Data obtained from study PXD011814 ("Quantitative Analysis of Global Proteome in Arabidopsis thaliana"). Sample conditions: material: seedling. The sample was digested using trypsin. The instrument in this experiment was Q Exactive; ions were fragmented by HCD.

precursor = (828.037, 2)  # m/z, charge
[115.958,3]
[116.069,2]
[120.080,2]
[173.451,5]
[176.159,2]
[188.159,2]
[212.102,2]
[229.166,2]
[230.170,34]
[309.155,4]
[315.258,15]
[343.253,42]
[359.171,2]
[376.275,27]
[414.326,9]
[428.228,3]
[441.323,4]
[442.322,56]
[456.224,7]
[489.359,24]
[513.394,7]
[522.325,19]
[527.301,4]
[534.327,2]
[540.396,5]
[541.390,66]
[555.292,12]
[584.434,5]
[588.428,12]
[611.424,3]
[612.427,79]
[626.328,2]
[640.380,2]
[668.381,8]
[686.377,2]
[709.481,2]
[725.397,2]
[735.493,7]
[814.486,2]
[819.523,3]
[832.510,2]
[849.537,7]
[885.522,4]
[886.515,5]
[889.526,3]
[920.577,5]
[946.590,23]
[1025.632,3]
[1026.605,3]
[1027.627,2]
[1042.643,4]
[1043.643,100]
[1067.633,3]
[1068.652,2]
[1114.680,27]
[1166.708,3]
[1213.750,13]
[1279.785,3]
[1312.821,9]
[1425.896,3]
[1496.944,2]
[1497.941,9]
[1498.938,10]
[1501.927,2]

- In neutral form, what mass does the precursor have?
  1654.059 Da, where the mass equals 2 times (m/z − 1.00728).

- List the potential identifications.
  [TMT6plex]-LVVAPPNFVIK[TMT6plex]
Match confidence: very strong

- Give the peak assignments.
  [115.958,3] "none"
[116.069,2] "none"
[120.080,2] "immonium F"
[173.451,5] "none"
[176.159,2] "none"
[188.159,2] "none"
[212.102,2] "internal PN"
[229.166,2] "none"
[230.170,34] "tag ion"
[309.155,4] "internal PPN"
[315.258,15] "a1"
[343.253,42] "b1"
[359.171,2] "internal PNF"
[376.275,27] "y1"
[414.326,9] "a2"
[428.228,3] "none"
[441.323,4] "none"
[442.322,56] "b2"
[456.224,7] "internal PPNF"
[489.359,24] "y2"
[513.394,7] "a3"
[522.325,19] "y7++"
[527.301,4] "none"
[534.327,2] "none"
[540.396,5] "none"
[541.390,66] "b3"
[555.292,12] "internal PPNFV"
[584.434,5] "a4"
[588.428,12] "y3"
[611.424,3] "none"
[612.427,79] "b4"
[626.328,2] "none"
[640.380,2] "none"
[668.381,8] "none"
[686.377,2] "none"
[709.481,2] "b5"
[725.397,2] "none"
[735.493,7] "y4"
[814.486,2] "none"
[819.523,3] "p-NH3++"
[832.510,2] "y5-NH3"
[849.537,7] "y5"
[885.522,4] "none"
[886.515,5] "none"
[889.526,3] "none"
[920.577,5] "b7"
[946.590,23] "y6"
[1025.632,3] "none"
[1026.605,3] "none"
[1027.627,2] "none"
[1042.643,4] "none"
[1043.643,100] "y7"
[1067.633,3] "b8"
[1068.652,2] "none"
[1114.680,27] "y8"
[1166.708,3] "b9"
[1213.750,13] "y9"
[1279.785,3] "b10"
[1312.821,9] "y10"
[1425.896,3] "none"
[1496.944,2] "none"
[1497.941,9] "none"
[1498.938,10] "none"
[1501.927,2] "none"

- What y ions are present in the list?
  y1, y2, y3, y4, y5, y6, y7, y8, y9 and y10.

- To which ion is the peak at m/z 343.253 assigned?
  m/z 343.253 is assigned as b1, that is, the first residue (L), charge 1+.

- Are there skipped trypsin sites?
  It has none.